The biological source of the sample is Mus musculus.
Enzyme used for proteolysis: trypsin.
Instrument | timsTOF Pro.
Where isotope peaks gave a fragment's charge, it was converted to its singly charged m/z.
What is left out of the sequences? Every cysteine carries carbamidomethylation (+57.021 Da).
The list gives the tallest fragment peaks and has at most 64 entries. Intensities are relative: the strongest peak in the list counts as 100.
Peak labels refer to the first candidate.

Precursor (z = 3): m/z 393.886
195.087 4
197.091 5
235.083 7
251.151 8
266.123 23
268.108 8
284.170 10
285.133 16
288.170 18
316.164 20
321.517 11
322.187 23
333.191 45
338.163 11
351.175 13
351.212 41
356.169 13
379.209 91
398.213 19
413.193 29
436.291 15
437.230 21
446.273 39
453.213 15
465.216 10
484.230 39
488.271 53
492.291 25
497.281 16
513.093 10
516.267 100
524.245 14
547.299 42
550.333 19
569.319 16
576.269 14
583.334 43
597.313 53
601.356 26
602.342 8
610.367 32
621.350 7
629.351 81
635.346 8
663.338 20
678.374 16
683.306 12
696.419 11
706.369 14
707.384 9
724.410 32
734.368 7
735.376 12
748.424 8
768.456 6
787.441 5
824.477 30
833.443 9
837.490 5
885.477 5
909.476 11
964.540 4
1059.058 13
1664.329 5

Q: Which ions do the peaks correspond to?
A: 333.191: y2 +WK, 446.273: y3 +L, 583.334: y4 +H, 696.419: y5 +L, 824.477: y7 +GA, 356.169: b3 +AFH, 413.193: b4 +G, 484.230: b5 +A, 597.313: b6 +L, 734.368: b7 +H, 316.164: y2-NH3, 338.163: b3-H2O, 569.319: a6, 266.123: internal-HGA, 322.187: internal-ALH, 379.209: internal-HGAL, 437.230: internal-HLW

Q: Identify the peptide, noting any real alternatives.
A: {"AFHGALHLWK": "very high, 99%"}

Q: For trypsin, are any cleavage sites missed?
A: No.

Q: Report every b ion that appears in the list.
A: b3, b4, b5, b6 and b7.